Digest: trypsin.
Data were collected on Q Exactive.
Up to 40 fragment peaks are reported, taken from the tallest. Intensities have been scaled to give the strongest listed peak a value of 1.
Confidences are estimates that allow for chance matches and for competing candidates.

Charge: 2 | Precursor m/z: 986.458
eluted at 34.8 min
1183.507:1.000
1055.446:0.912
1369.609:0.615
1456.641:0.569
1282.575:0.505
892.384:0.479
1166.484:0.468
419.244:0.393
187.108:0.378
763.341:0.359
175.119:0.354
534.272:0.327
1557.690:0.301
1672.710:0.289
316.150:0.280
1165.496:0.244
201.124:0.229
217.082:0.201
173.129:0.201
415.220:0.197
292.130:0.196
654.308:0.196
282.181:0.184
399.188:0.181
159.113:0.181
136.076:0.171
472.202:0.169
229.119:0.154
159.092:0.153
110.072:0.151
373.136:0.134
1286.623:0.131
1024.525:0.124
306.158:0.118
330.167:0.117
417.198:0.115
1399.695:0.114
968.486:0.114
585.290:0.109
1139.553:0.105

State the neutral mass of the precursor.
Subtract 1.00728 from the m/z and multiply the result by 2: 1970.901 Da.

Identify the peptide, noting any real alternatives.
VSIDTSSVQYENDDLMR - 99%

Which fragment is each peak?
mz,ion
136.08,imm(Y)
159.11,a2
173.13,internal SI-CO
175.12,y1
187.11,b2
201.12,internal SI
217.08,internal DT
229.12,internal ID
282.18,b3-H2O
292.13,internal QY
306.16,y2
316.15,internal SID
330.17,internal IDT
415.22,b4
417.20,internal SIDT
419.24,y3
534.27,y4
585.29,b6-H2O
763.34,y6
892.38,y7
1055.45,y8
1165.50,y9-H2O
1166.48,y9-NH3
1183.51,y9
1282.58,y10
1369.61,y11
1456.64,y12
1557.69,y13
1672.71,y14

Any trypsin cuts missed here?
None were missed.

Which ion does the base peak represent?
What appears at m/z 1183.507 is y9, namely the last 9 residues (QYENDDLMR), charge 1+.

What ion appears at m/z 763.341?
m/z 763.341 = y6; the last 6 residues (NDDLMR), charge 1+.

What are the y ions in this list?
y1, y2, y3, y4, y6, y7, y8, y9, y10, y11, y12, y13 and y14.